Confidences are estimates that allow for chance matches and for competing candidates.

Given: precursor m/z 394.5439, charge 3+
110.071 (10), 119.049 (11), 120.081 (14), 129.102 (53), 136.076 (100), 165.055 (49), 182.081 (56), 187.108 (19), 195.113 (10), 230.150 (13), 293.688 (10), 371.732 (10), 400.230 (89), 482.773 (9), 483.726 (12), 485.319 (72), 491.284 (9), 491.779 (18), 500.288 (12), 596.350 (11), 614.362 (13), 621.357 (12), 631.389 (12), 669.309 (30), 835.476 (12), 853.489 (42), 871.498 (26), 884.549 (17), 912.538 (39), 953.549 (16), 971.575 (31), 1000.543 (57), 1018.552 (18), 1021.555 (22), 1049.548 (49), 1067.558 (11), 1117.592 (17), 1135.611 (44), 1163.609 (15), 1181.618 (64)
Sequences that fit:
  KREVTKEEY: almost certain, 99%
Mods: none
Matched intensity: 36%
Bond coverage: 5 of 8
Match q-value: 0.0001
Protein's organism: Homo sapiens
Neutral mass: 1180.610 Da
Order taken from the database: K1-V4
Fragment annotation:
imm(Y): 136.08
y1: 182.08
b6++: 371.73
b5-H2O: 596.35
b5: 614.36
y5: 669.31
b7-H2O: 853.49
b7: 871.50
b8: 1000.54
parent: 1181.62

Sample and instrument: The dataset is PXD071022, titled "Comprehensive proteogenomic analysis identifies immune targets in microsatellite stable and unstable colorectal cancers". Sample organism: Homo sapiens. Conditions of this sample: material: primary tumor tissue (colon); clinical group: colorectal adenocarcinoma; extract: HLA class I peptides (W6/32 immunoprecipitation). No protease was used to prepare these peptides. Which instrument? Orbitrap Ascend.